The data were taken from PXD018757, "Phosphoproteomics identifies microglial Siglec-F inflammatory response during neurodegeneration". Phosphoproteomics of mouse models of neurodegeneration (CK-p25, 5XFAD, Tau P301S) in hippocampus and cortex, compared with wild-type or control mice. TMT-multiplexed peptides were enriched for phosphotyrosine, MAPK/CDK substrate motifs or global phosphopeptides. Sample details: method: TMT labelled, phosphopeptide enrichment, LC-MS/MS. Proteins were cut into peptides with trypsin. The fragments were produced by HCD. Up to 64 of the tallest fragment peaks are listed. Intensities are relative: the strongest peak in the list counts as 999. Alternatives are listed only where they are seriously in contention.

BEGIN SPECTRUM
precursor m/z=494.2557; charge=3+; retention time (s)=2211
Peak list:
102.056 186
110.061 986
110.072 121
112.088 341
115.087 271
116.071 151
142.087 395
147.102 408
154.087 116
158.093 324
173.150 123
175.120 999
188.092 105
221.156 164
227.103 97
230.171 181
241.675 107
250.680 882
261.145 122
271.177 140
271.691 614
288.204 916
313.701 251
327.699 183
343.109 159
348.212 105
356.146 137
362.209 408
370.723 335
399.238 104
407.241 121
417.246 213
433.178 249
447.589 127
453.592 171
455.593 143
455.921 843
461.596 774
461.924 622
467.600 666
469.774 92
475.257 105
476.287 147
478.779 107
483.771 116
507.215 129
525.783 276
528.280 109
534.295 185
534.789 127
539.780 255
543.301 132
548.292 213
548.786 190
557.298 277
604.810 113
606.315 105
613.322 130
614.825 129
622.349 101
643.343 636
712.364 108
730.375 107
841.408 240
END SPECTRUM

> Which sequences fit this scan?
(tmt)-RRES(ph)PEELR (secure, 99%)

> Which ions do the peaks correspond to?
y1+ at 175.120; y2+ at 288.204; y3+ at 417.246; y5+ at 643.343; b2++ at 271.691; y1-NH3+ at 158.093; y2-NH3+ at 271.177; y3-H2O+ at 399.238; y4-H2O+ at 528.280; y6-H3PO4+ at 712.364; y7-H3PO4+ at 841.408; b3-NH3++ at 327.699; b4-H3PO4++ at 370.723; b6-H3PO4++ at 483.771; b7-H3PO4++ at 548.292; p-H3PO4+++ at 461.596; int(PEE) at 356.146; imm(E) at 102.056; imm(R-NH3) at 112.088; tag ion at 230.171

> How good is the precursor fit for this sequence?
The theoretical m/z is 494.2539, which gives an error of +3.7 ppm.

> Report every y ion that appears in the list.
y1, y2, y3 and y5.

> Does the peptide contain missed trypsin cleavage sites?
Missed sites: 2, after R1 and R2.

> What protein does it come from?
Formin-1 (Fmn1, Q05860), residues 165 to 173.